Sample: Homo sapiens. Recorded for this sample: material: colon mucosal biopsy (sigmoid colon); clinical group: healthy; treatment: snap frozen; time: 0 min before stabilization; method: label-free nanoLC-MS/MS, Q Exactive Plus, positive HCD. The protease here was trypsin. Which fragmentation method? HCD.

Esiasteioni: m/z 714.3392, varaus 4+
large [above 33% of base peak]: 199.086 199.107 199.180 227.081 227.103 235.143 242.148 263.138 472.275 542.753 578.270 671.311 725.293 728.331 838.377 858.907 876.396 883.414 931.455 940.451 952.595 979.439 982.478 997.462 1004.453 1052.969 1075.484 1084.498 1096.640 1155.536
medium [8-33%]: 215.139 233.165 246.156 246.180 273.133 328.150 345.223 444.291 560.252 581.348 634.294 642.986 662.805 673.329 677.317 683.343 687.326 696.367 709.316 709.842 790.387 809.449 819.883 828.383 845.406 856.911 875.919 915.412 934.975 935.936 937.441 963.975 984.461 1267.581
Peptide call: LLSTHSDEVTDSINWASGEDDHVVAR as its M+1 isotope
Confidence: 90%
PTMs: none
Elemental formula: C120H185N35O46
Calculated monoisotopic mass: 2852.3213 Da
Backbone bonds with an ion: 15 of 25
Protein: Peroxisomal membrane protein PEX13 (PEX13, Q92968)
Protein positions: 253-278
Organism: Homo sapiens
Precursor neutral mass: 2853.328 Da (M+1 peak)
Peak annotations:
ion	m/z
a2	199.18
y2	246.16
y3	345.22
y4	444.29
y10(2+)	542.75
y11(2+)	578.27
y5	581.35
b12-H2O(2+)	634.29
y12-NH3(2+)	662.81
y12(2+)	671.31
y6	696.37
y13(2+)	728.33
y15-NH3(2+)	819.88
y15(2+)	828.38
y24(3+)	876.40
b8	883.41
y8	940.45
b9	982.48
y9	997.46
y10	1084.50
y11	1155.54
b12-H2O	1267.58